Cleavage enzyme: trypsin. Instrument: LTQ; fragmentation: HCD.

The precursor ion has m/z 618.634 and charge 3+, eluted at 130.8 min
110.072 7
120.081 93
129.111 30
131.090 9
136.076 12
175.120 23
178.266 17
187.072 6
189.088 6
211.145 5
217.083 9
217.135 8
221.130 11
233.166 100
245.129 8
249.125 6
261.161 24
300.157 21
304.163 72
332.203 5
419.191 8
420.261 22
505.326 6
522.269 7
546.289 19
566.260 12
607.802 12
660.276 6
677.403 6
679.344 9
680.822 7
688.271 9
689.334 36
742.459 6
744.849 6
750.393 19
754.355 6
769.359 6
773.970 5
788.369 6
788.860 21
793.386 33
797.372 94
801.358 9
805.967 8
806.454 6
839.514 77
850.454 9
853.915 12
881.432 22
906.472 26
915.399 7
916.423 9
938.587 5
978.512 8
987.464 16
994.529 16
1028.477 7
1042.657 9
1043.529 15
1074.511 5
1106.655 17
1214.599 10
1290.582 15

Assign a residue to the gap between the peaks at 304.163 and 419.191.
Difference 115.028, in line with aspartate (D) (residue mass 115.027).

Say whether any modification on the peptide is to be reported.
None to report.

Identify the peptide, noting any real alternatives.
FLSEYGNHLNLFDER - 99%

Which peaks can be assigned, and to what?
y1 (175.12); y2 (304.16); y3 (419.19); y4 (566.26); y5 (679.34); y6 (793.39); y7 (906.47); y8 (1043.53); y8^2 (522.27); y10 (1214.60); y10^2 (607.80); y11^2 (689.33); y13^2 (797.37); y14^2 (853.92); b2 (261.16); y11-17^2 (680.82); y12-18^2 (744.85); y13-18^2 (788.37); y13-17^2 (788.86); a2 (233.17); int. SE-28 (189.09); int. SE (217.08); imm H (110.07); imm F (120.08); imm Y (136.08)

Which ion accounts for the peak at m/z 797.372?
The peak at m/z 797.372 is assigned to y13^2, which represents the last 13 residues (SEYGNHLNLFDER), charge 2+.

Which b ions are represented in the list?
b2.

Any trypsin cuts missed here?
No, none.